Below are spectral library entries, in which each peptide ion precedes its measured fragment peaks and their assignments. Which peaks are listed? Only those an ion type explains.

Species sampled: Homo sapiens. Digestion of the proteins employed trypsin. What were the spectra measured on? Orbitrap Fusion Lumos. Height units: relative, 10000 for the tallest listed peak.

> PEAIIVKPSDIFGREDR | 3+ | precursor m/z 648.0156
[157.134,667] [int(AI-28)]
[175.119,4670] [y1]
[185.128,584] [int(AI)]
[199.107,4436] [a2]
[199.179,635] [int(II-28)]
[201.087,915] [int(EA)]
[227.102,6758] [b2]
[227.176,594] [int(II)]
[228.170,809] [int(VK)]
[290.144,1963] [y2]
[298.139,10000] [b3]
[298.212,1193] [int(AII)]
[314.171,706] [int(EAI)]
[383.230,3049] [a4]
[411.223,4673] [b4]
[446.734,4004] [y7(2+)]
[496.310,624] [a5]
[517.288,3154] [b10-17(2+)]
[524.311,1315] [b5]
[572.652,1135] [y15(3+)]
[587.284,869] [y10-18(2+)]
[596.291,6167] [y10(2+)]
[660.339,4717] [y11(2+)]
[709.874,6763] [y12(2+)]
[766.414,9414] [y13(2+)]
[822.953,2167] [y14(2+)]
[849.952,839] [y15-17(2+)]
[858.473,6499] [y15(2+)]
[892.466,844] [y7]
[922.995,2637] [y16(2+)]
[1033.565,2576] [b10-17]
[1173.565,1121] [y10-18]
[1174.549,2220] [y10-17]
[1191.568,1658] [y10]
Certainty: 99%

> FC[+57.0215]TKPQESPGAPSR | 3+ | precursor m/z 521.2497
[175.118,718] [y1]
[198.124,463] [int(PQ-28)]
[226.118,2917] [int(PQ)]
[292.661,2915] [y6(2+)]
[308.102,4722] [b2]
[342.177,659] [y3-17]
[355.160,1997] [int(PQE)]
[359.203,2445] [y3]
[409.150,1888] [b3]
[442.192,1862] [int(PQES)]
[487.262,3318] [y5]
[504.247,793] [y10-18(2+)]
[513.253,4775] [y10(2+)]
[519.234,854] [b4-18]
[537.245,2981] [b4]
[584.314,10000] [y6]
[653.329,896] [y7-18]
[671.345,3738] [y7]
[800.388,4243] [y8]
[928.437,1099] [y9]
[1025.506,1528] [y10]
Certainty: 99%